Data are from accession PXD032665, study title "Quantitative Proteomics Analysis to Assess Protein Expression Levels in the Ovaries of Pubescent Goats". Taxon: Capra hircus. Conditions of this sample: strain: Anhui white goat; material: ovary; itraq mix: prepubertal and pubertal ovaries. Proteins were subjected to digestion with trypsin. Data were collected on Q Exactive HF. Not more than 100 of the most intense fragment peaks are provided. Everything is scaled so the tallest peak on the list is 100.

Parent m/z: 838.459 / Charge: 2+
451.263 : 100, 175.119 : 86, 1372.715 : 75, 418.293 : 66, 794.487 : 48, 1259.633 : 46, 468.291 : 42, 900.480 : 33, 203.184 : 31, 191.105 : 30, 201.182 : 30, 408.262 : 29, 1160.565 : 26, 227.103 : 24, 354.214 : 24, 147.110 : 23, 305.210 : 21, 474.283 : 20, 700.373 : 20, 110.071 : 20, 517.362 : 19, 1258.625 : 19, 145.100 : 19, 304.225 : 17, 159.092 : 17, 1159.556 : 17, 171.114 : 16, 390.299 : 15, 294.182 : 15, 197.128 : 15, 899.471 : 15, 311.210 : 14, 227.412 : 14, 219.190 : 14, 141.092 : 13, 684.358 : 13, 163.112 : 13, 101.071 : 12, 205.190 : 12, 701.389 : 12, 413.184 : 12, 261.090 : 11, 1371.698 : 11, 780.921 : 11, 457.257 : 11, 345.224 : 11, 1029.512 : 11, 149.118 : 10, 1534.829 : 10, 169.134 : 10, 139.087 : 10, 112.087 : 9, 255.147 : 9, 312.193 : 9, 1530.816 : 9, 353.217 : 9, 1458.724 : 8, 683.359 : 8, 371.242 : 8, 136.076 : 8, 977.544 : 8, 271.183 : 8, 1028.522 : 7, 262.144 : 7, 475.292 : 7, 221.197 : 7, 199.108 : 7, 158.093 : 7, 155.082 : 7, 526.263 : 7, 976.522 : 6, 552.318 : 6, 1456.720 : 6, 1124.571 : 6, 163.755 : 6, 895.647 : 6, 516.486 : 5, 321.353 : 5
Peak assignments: y1 +R 175.119; y3 +WL 474.283; y5 +PE 700.373; y7 +AQ 899.471; y8 +E 1028.522; y9 +M 1159.556; y10 +V 1258.625; b1 +[iTRAQ8plex]-L 418.293; b2 +V 517.362; y1-NH3 158.093; y3-NH3 457.257; y5-NH3 683.359; b9-NH3 1371.698; a1 390.299; internal-PEW 413.184; internal-PEWL 526.263; Q immonium 101.071; R-NH3 immonium 112.087; W immonium 159.092; cleaved tag 305.210
Putative IDs:
* [iTRAQ8plex]-LVMEAQPEWLR (99%)
Modified residues: an iTRAQ 8-plex tag on the N-terminus; Molecular formula: C69[13C]7H122N19[15N]O20S; Monoisotopic mass: 1674.9070 Da; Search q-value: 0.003; Organism: Capra hircus; Observed mass: 1674.903 Da